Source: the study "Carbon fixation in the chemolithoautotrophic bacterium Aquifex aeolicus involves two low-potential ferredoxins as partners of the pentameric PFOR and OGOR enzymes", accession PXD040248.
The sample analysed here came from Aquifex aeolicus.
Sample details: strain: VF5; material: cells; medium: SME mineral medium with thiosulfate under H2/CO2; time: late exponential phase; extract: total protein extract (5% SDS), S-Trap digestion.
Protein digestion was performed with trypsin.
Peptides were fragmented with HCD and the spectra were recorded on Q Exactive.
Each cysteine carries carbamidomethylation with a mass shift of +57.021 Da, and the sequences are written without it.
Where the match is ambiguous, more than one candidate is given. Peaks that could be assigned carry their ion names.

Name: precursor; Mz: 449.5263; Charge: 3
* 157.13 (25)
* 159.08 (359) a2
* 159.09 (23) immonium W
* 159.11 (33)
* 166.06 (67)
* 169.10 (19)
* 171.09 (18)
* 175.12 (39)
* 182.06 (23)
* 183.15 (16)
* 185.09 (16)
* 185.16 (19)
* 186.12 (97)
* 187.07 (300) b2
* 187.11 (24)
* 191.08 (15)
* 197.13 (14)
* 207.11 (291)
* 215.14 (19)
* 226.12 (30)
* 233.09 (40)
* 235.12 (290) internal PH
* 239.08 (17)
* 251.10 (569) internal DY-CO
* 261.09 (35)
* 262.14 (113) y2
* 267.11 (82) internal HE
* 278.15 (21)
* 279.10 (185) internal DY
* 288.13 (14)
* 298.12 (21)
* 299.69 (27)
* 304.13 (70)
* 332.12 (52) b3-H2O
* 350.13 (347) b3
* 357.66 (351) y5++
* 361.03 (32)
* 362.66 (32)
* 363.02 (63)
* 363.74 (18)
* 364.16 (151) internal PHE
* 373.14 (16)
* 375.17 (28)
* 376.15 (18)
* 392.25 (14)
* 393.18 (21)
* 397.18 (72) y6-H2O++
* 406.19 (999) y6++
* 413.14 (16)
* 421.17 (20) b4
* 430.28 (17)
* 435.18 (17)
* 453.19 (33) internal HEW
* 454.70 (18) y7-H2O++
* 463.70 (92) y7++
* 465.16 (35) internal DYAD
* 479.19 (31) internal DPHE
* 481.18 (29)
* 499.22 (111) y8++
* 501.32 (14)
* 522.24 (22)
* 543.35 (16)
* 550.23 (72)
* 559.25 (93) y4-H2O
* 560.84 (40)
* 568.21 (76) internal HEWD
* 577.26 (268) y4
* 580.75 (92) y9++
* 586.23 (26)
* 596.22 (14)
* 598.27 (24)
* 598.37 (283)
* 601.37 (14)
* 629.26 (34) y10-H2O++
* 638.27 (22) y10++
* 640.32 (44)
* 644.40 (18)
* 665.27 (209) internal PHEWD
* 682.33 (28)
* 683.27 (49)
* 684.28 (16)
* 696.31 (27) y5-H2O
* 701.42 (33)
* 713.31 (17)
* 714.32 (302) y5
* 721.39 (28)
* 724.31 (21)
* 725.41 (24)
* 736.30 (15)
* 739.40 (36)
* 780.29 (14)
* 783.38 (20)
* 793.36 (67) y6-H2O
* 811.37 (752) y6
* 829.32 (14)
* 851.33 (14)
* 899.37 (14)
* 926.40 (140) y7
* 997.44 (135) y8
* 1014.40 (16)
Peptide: ADYADPHEWDK [almost certain, 99%]
Modified residues: none; Formula: C60H79N15O21; Error: -0.3 ppm; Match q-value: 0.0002; From protein: Pyruvate carboxylase c-terminal domain (pycA, O67484); Organism: Aquifex aeolicus; Observed mass: 1345.557 Da; Residues the ladder does not order: E8-W9, D10-K11